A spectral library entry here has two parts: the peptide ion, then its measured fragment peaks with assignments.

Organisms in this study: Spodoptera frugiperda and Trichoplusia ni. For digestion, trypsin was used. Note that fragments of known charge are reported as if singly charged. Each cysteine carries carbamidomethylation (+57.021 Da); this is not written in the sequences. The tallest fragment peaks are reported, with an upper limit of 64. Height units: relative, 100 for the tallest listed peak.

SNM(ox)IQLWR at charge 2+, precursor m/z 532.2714
752.410;100,
602.340;84 "y(4)",
715.427;73 "y(5)",
175.119;38 "y(1)",
349.121;26 "b(3)",
502.262;26,
474.285;25 "y(3)",
361.199;24 "y(2)",
136.076;23,
615.346;22,
133.043;21,
248.160;14,
798.464;14 "y(6)-CH4SO",
966.542;13,
172.072;12,
353.186;11,
492.261;11,
862.463;10 "y(6)",
120.081;10,
369.176;10,
202.082;10 "b(2)",
145.061;10,
401.214;9,
215.139;9,
147.424;9,
129.102;8,
491.758;8,
860.436;8,
255.135;8,
483.251;8,
233.131;8,
549.292;7,
147.113;7,
669.532;7,
574.095;7,
187.144;7,
197.127;7,
147.388;7,
586.097;6,
190.084;6,
157.060;6,
208.130;6,
173.057;6,
127.051;4
ID confidence: secure

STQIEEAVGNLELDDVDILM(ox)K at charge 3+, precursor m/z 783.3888
964.468;100 "y(8)",
1077.554;93 "y(9)",
1206.593;65 "y(10)",
900.464;57 "y(8)-CH4SO",
635.345;51 "y(5)",
1013.552;50 "y(9)-CH4SO",
759.351;47 "b(7)",
407.233;44 "y(3)",
294.148;44 "y(2)",
849.443;43 "y(7)",
773.881;39,
719.835;37,
317.146;37 "b(3)",
858.421;35 "b(8)",
1142.586;32,
299.136;31 "b(3)-H2O",
741.344;28 "b(7)-H2O",
710.826;25,
520.317;25 "y(4)",
671.322;25,
734.415;24 "y(6)",
330.131;22 "internal EEA",
243.134;21 "internal IE",
430.232;21 "b(4)",
558.240;21,
785.442;19 "y(7)-CH4SO",
1418.640;19,
840.405;19 "b(8)-H2O",
688.315;18 "b(6)",
443.212;18 "internal IEEA",
1188.555;17,
571.355;16,
1547.745;16,
764.878;16,
171.077;15 "b(2)-H2O",
765.367;15,
1029.487;15 "b(10)",
172.072;15 "internal GN",
713.342;14,
1046.532;14,
860.452;13,
215.138;13 "internal IE-CO",
240.135;13,
147.113;13 "y(1)",
723.329;13,
445.158;12 "internal DDVD",
915.443;12 "b(9)",
197.128;11,
696.340;11,
554.248;11,
456.318;10 "y(4)-CH4SO",
343.234;10 "y(3)-CH4SO",
285.155;10 "internal GNL",
559.264;10,
271.139;10 "internal VGN",
396.188;10,
414.200;10 "internal GNLE",
1490.733;9 "y(13)",
1079.546;9,
344.146;9 "internal LDD",
228.134;9 "internal NL",
800.361;9,
966.462;8,
143.081;8
ID confidence: secure

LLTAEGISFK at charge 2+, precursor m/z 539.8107
965.531;100 "y(9)",
852.446;65 "y(8)",
199.181;33 "a(2)",
751.400;18 "y(7)",
646.352;16,
301.059;15,
120.081;15 "imm(F)",
434.264;14,
533.331;13,
680.362;12 "y(6)",
320.124;11,
551.323;10 "y(5)",
227.176;10 "b(2)",
947.518;10 "y(9)-H2O",
780.428;10,
381.214;9 "y(3)",
615.314;9,
714.382;9,
850.504;8,
301.127;8,
759.427;7,
646.419;7,
234.145;7,
147.113;7 "y(1)",
405.214;7 "internal GISF",
532.278;6,
459.253;6,
387.203;6,
793.482;5,
433.209;5,
418.035;5,
300.063;5,
333.214;5,
474.264;4 "y(9)-H2O^2",
292.129;4,
229.119;4,
299.063;4,
488.277;4,
472.234;4,
633.323;4,
147.398;4,
294.183;3 "y(2)",
129.102;3 "y(1)-H2O",
130.086;3 "y(1)-NH3",
834.434;2 "y(8)-H2O",
258.145;2 "internal GIS",
233.165;2,
149.045;2,
667.352;2,
283.050;2,
516.252;2,
147.420;2,
215.139;2 "internal LT",
862.433;2,
530.809;2 "precursor-H2O^2",
863.450;2,
559.318;1,
359.156;1 "internal TAEG",
173.092;1 "internal TA",
392.199;1,
504.283;1,
175.119;1,
692.324;1,
414.215;1
ID confidence: secure